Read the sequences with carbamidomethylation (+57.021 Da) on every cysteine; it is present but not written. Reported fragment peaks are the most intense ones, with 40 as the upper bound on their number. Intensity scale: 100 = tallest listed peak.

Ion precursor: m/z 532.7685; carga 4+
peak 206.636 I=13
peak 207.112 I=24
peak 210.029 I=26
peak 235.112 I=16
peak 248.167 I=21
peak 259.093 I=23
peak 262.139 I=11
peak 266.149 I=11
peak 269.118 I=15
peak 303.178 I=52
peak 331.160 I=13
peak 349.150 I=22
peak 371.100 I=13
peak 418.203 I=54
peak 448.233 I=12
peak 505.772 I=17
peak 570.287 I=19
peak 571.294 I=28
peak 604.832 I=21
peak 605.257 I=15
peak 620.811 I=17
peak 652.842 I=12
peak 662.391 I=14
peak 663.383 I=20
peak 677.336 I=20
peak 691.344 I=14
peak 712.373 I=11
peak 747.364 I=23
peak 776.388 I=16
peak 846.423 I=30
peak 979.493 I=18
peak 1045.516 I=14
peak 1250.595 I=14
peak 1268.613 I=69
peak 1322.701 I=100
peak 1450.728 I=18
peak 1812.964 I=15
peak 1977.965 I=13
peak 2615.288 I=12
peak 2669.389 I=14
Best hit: EEIKPRQEEELSELDQR (99%)
Explained intensity: 35% | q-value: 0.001 | Protein's organism: Saccharomyces cerevisiae | Neutral mass: 2127.045 Da | Order not fixed by the main ion series: I3-E8, S12-E13, Q16-R17
What each peak is:
- 259.093: b2
- 266.149: y4^2
- 303.178: y2
- 418.203: y3
- 505.772: b8^2
- 570.287: b9^2
- 691.344: b11^2
- 747.364: y6
- 1250.595: b10-H2O
- 1268.613: b10
- 1450.728: b12-H2O

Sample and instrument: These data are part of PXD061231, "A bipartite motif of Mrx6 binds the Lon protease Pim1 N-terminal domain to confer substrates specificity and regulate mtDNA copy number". Taxon: Saccharomyces cerevisiae. The sample: material: mitochondria. Cleaved with trypsin. Note that the instrument was impact II. Fragments with a clear isotope pattern were recalculated as singly charged ions.